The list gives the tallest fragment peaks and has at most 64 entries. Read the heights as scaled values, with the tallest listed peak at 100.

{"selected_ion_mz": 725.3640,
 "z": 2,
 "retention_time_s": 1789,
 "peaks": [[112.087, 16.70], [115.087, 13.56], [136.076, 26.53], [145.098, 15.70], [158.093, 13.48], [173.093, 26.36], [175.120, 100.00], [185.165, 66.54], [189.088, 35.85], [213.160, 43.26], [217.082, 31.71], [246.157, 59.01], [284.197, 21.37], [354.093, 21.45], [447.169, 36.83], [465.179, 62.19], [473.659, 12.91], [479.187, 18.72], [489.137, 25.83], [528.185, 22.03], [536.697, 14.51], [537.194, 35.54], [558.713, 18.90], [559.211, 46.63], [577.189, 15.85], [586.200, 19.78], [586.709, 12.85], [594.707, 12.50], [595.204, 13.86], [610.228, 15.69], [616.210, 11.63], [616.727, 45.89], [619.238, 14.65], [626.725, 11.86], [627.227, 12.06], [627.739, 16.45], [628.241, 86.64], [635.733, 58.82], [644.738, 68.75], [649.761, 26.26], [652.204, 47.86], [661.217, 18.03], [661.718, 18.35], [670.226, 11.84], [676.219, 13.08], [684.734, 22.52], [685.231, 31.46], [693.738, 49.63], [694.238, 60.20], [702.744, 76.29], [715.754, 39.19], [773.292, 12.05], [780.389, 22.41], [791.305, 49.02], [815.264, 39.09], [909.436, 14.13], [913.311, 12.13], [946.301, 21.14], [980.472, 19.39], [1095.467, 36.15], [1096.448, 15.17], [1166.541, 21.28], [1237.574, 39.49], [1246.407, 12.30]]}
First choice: LVAADAEGNYAIDK
Conf.: fairly confident
Next best: n/a
Modified residues: none
Monoisotopic mass: 1448.7147 Da
Precursor mass error: -0.9 ppm
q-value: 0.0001
Taxon: Saccharomyces cerevisiae
Neutral mass: 1448.713 Da
Residues the ladder does not order: L1-V2, A4-D5, G8-K14
Assigned peaks: 136.076 imm(Y), 185.165 a2, 213.160 b2, 284.197 b3, 780.389 y7, 909.436 y8, 980.472 y9, 1166.541 y11, 1237.574 y12

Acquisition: Sample: Saccharomyces cerevisiae. Experimental condition: material: mitochondria; method: Orbitrap Exploris 480, DDA positive mode. Enzymatic digestion was performed using trypsin.